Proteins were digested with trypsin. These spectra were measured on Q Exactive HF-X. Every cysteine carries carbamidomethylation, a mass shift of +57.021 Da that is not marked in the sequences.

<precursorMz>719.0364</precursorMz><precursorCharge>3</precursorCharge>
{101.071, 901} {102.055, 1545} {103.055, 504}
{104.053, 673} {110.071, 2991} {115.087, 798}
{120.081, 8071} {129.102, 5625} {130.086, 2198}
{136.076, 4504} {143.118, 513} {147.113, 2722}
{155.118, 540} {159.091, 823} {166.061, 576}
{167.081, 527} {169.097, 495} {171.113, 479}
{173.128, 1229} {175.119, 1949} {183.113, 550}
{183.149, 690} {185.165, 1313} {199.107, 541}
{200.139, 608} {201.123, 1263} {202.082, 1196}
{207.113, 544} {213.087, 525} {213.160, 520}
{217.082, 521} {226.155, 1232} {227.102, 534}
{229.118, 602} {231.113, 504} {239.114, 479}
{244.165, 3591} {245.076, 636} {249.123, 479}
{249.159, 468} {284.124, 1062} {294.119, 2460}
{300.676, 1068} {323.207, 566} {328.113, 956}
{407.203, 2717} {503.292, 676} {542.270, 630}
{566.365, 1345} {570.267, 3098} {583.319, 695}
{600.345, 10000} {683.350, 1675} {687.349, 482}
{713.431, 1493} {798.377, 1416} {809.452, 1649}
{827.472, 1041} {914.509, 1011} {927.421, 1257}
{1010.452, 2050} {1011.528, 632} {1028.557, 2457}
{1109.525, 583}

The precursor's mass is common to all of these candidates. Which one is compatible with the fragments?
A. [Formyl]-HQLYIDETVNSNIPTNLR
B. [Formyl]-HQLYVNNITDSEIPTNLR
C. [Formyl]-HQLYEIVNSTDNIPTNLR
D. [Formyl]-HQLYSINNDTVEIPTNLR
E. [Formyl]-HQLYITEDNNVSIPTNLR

Selected: A, [Formyl]-HQLYIDETVNSNIPTNLR. How many b and y ions does each candidate match? 14 for A, 9 for B, 10 for C, 9 for D and 10 for E.

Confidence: 85%
Peak identities:
- 175.12: y1
- 503.29: y4
- 600.35: y5
- 300.68: y5++
- 713.43: y6
- 827.47: y7
- 914.51: y8
- 166.06: b1
- 294.12: b2
- 407.20: b3
- 570.27: b4
- 683.35: b5
- 798.38: b6
- 927.42: b7
- 583.32: y5-NH3
- 1011.53: y9-NH3
- 1010.45: b8-H2O
- 1109.53: b9-H2O
- 542.27: a4
- 171.11: int PT-CO
- 173.13: int TV-CO
- 183.11: int TV-H2O
- 199.11: int PT
- 201.12: int TV
- 202.08: int NS
- 217.08: int DE-CO
- 229.12: int ID
- 245.08: int DE
- 101.07: Q immonium
- 102.06: E immonium
- 110.07: H immonium
- 136.08: Y immonium